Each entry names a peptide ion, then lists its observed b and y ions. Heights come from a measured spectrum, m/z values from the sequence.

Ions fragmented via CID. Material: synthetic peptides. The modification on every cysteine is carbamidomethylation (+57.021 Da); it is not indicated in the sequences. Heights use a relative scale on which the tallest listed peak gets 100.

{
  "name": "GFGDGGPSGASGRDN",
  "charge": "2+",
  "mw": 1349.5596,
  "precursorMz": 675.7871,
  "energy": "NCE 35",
  "m_z": [205.097, 248.088, 262.119, 377.146, 382.170, 404.189, 430.696, 434.167, 459.207, 461.210, 487.718, 491.188, 545.231, 548.242, 552.247, 573.742, 588.241, 609.760, 619.279, 647.276, 732.295, 763.333, 803.332, 860.386, 890.364, 917.407, 947.385, 974.429, 1089.456, 1103.486, 1146.477, 1218.513],
  "intensity": [4, 2, 4, 15, 1, 5, 17, 6, 6, 35, 8, 9, 11, 75, 5, 65, 1, 43, 32, 6, 5, 11, 14, 100, 10, 30, 2, 57, 6, 6, 13, 1],
  "ion": ["b2", "y2", "b3", "b4", "y8(2+)", "y3", "y9(2+)", "b5", "y10(2+)", "y4", "y11(2+)", "b6", "y12(2+)", "y5", "b13(2+)", "y13(2+)", "b7", "b14(2+)", "y6", "y14(2+)", "b9", "y8", "b10", "y9", "b11", "y10", "b12", "y11", "y12", "b13", "y13", "b14"]
}

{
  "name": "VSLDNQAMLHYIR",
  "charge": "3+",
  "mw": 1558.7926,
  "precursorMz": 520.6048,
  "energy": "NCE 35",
  "m_z": [175.119, 187.108, 226.137, 288.203, 294.666, 300.192, 351.208, 415.219, 416.729, 451.266, 452.247, 516.276, 529.262, 555.274, 573.298, 588.325, 630.811, 636.806, 657.320, 687.353, 693.348, 701.409, 728.357, 730.869, 832.450, 859.398, 903.487, 972.482, 1272.604],
  "intensity": [1, 7, 1, 1, 1, 1, 1, 3, 4, 2, 5, 1, 1, 1, 12, 2, 36, 1, 1, 100, 1, 1, 1, 54, 1, 1, 1, 1, 1],
  "ion": ["y1", "b2", "y3(2+)", "y2", "y4(2+)", "b3", "y5(2+)", "b4", "y6(2+)", "y3", "y7(2+)", "y8(2+)", "b5", "b10(2+)", "y9(2+)", "y4", "y10(2+)", "b11(2+)", "b6", "y11(2+)", "b12(2+)", "y5", "b7", "y12(2+)", "y6", "b8", "y7", "b9", "b11"]
}

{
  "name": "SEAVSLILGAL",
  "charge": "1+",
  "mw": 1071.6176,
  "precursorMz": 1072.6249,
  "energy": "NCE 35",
  "m_z": [373.245, 387.187, 474.219, 486.329, 587.304, 599.413, 686.445, 700.388, 785.513, 813.472, 856.550, 870.493, 941.530, 985.593],
  "intensity": [1, 1, 1, 1, 3, 1, 3, 13, 4, 19, 1, 15, 100, 1],
  "ion": ["y4", "b4", "b5", "y5", "b6", "y6", "y7", "b7", "y8", "b8", "y9", "b9", "b10", "y10"]
}

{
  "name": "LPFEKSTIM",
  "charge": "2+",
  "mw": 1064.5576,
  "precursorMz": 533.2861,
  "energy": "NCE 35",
  "m_z": [150.058, 211.144, 263.142, 290.162, 308.179, 351.695, 358.213, 364.190, 402.219, 428.218, 451.222, 458.761, 476.744, 487.255, 579.317, 615.350, 702.382, 708.360, 803.430, 855.428, 916.514, 952.481],
  "intensity": [1, 4, 2, 1, 1, 1, 2, 1, 4, 5, 1, 11, 100, 3, 4, 3, 1, 7, 7, 20, 13, 6],
  "ion": ["y1", "b2", "y2", "y5(2+)", "b5(2+)", "b6(2+)", "b3", "y3", "b7(2+)", "y7(2+)", "y4", "b8(2+)", "y8(2+)", "b4", "y5", "b5", "b6", "y6", "b7", "y7", "b8", "y8"]
}

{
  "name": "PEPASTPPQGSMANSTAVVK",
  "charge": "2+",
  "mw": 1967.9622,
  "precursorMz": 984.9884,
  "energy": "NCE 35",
  "m_z": [324.155, 345.250, 395.193, 416.287, 482.225, 504.263, 517.334, 583.272, 604.366, 645.330, 680.325, 693.856, 718.409, 744.380, 777.378, 787.896, 789.446, 823.414, 871.941, 905.436, 920.487, 936.462, 962.458, 1007.519, 1049.490, 1064.541, 1180.530, 1192.599, 1251.567, 1289.652, 1365.610, 1386.705, 1452.642, 1487.752, 1553.690, 1574.784, 1624.727, 1645.821, 1723.796, 1742.874, 1822.864],
  "intensity": [1, 1, 3, 1, 2, 1, 1, 10, 2, 1, 1, 25, 2, 2, 1, 2, 2, 1, 100, 2, 4, 2, 4, 2, 1, 5, 1, 1, 1, 5, 1, 80, 1, 6, 1, 4, 1, 1, 1, 1, 1],
  "ion": ["b3", "y3", "b4", "y4", "b5", "y10(2+)", "y5", "b6", "y6", "y13(2+)", "b7", "y14(2+)", "y7", "y15(2+)", "b8", "y16(2+)", "y8", "y17(2+)", "y18(2+)", "b9", "y9", "y19(2+)", "b10", "y10", "b11", "y11", "b12", "y12", "b13", "y13", "b14", "y14", "b15", "y15", "b16", "y16", "b17", "y17", "b18", "y18", "b19"]
}

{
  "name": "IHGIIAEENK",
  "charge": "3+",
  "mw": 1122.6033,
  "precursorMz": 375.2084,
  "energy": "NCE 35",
  "m_z": [131.081, 147.113, 154.589, 195.603, 211.132, 251.150, 260.124, 261.156, 267.674, 295.643, 303.192, 308.172, 352.185, 367.713, 390.198, 421.256, 432.235, 489.256, 505.767, 519.241, 534.340, 590.278, 605.377, 703.362, 734.420, 863.462],
  "intensity": [1, 2, 1, 1, 1, 15, 20, 8, 38, 91, 55, 1, 11, 1, 40, 28, 4, 2, 1, 100, 74, 81, 21, 1, 1, 1],
  "ion": ["y2(2+)", "y1", "b3(2+)", "y3(2+)", "b4(2+)", "b2", "y4(2+)", "y2", "b5(2+)", "y5(2+)", "b6(2+)", "b3", "y6(2+)", "b7(2+)", "y3", "b4", "b8(2+)", "b9(2+)", "y9(2+)", "y4", "b5", "y5", "b6", "y6", "b7", "b8"]
}

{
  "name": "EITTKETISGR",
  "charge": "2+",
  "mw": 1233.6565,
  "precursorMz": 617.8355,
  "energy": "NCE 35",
  "m_z": [175.119, 232.140, 243.134, 267.156, 287.166, 319.172, 344.182, 395.725, 402.211, 432.257, 445.229, 446.248, 496.772, 502.269, 533.304, 553.314, 573.324, 662.347, 702.367, 790.442, 803.415, 891.489, 916.499, 992.537, 1003.531, 1060.552, 1105.621],
  "intensity": [1, 5, 5, 1, 4, 20, 4, 6, 5, 13, 4, 20, 100, 1, 44, 40, 19, 86, 10, 33, 4, 28, 5, 38, 1, 3, 1],
  "ion": ["y1", "y2", "b2", "y5(2+)", "b5(2+)", "y3", "b3", "y7(2+)", "b7(2+)", "y4", "b4", "y8(2+)", "y9(2+)", "b9(2+)", "y5", "y10(2+)", "b5", "y6", "b6", "y7", "b7", "y8", "b8", "y9", "b9", "b10", "y10"]
}